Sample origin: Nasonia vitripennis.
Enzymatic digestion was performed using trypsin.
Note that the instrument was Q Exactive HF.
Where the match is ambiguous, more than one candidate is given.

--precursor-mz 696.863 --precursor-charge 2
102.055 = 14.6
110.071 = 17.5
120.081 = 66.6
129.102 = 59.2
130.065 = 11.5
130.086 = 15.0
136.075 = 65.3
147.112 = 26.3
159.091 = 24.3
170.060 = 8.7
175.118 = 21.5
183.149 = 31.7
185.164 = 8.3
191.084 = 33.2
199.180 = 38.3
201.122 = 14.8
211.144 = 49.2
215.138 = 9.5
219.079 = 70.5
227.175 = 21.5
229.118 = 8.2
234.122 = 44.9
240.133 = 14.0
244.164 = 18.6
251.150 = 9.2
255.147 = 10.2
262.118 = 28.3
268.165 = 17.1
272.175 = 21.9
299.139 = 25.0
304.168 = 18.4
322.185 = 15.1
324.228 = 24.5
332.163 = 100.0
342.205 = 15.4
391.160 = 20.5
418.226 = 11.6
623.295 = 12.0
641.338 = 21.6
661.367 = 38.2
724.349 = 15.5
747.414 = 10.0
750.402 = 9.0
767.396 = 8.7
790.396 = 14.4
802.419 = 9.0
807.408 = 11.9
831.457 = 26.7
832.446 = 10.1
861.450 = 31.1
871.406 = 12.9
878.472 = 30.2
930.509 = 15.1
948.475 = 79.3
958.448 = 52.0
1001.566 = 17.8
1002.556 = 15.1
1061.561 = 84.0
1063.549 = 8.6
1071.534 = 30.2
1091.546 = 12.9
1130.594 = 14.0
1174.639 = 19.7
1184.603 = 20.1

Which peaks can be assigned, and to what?
175.118: y1
322.185: y2
661.367: y5
790.396: y6
861.450: y7
948.475: y8
1061.561: y9
1174.639: y10
219.079: b2
332.163: b3
1071.534: b10
268.165: b3-CH4SO
191.084: a2
304.168: a3
102.055: imm. E
120.081: imm. F

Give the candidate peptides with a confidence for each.
M[Oxidation]AIISAEPIEFR
Match probability: 0.99

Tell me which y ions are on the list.
y1, y2, y5, y6, y7, y8, y9 and y10.